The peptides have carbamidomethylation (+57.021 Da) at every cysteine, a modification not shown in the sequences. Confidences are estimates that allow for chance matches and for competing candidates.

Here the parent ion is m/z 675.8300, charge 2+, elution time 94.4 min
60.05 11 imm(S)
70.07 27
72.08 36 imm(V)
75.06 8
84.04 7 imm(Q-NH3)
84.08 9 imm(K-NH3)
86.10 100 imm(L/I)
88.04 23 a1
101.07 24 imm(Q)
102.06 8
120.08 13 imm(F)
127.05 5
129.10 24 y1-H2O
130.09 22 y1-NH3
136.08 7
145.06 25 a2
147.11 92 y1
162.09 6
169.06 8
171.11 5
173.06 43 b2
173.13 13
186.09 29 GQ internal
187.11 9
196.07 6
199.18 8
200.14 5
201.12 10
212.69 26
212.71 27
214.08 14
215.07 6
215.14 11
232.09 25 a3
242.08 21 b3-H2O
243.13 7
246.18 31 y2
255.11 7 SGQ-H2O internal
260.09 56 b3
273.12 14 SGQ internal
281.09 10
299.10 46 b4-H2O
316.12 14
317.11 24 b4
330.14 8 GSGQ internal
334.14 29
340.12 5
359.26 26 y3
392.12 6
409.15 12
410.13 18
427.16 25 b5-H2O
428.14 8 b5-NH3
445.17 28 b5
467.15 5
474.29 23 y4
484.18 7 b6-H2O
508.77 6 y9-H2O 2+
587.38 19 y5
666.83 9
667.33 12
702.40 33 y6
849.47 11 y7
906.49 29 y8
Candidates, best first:
#1 DGSGQGFDLDLVK [0.99]
Modified residues: none; Elemental formula: C58H91N15O22; Calculated mass: 1349.6463 Da; Explained intensity: 73%; Cleavages seen: 11 of 12; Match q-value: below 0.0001; Species: Cryptococcus neoformans; Measured neutral mass: 1349.645 Da

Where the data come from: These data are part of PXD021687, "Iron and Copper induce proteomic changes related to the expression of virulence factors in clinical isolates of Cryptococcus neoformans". Derived from Cryptococcus neoformans VNI. Cells were broken by bead beating in lysis buffer and the cytoplasmic extract was cleaned on a concentrator gel. Proteins were reduced, alkylated and digested in-gel with trypsin. Label-free nanoLC-MS/MS was run on an EASY-nLC1000 with a Q Exactive HF. Proteins were proteolysed with trypsin. The mass spectrometer was Q Exactive HF.